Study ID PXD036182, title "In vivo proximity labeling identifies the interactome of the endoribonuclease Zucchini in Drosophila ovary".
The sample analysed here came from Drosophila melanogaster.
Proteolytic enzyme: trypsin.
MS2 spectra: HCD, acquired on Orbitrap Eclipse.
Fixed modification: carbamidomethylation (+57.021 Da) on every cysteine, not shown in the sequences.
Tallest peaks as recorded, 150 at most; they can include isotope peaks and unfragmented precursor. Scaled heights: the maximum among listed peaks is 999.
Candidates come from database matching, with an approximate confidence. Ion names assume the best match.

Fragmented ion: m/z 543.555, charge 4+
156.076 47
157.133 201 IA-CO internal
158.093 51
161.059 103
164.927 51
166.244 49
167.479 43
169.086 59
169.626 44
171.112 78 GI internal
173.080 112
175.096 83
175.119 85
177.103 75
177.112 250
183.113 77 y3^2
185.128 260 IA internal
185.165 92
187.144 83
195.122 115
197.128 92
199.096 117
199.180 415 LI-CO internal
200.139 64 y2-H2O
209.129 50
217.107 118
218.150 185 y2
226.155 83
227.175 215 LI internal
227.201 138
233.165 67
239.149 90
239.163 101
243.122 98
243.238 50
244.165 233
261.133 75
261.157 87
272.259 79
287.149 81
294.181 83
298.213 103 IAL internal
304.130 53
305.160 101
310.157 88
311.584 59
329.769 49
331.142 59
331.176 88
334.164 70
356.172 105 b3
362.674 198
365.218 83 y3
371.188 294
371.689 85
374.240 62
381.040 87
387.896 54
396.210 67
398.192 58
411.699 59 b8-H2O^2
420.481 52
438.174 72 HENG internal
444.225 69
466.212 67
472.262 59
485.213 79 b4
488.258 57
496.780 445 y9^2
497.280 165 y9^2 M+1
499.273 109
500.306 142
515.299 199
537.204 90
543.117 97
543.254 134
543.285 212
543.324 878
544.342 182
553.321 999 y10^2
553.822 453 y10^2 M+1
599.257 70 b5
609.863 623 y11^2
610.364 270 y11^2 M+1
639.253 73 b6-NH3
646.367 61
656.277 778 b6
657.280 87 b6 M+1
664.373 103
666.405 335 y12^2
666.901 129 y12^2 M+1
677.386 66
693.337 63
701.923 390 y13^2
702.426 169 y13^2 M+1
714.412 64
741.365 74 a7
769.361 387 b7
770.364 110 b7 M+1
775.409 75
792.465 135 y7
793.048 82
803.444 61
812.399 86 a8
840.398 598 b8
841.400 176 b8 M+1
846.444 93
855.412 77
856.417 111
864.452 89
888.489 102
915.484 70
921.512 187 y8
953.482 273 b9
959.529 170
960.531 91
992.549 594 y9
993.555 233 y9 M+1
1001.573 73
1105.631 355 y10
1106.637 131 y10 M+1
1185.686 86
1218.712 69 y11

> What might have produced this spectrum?
1. FAHENGIALIIAETRGLFAK - 99%

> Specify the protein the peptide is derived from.
E1 ubiquitin-activating enzyme (Uba1, Q8T0L3), residues 323 to 342.

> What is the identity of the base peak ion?
Ion y10^2 is the peak at m/z 553.321: the last 10 residues (IAETRGLFAK), charge 2+.

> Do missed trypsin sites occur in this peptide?
The sequence shows 1: after R15.

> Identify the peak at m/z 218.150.
Peak m/z 218.150 -> y2: the last 2 residues (AK), charge 1+.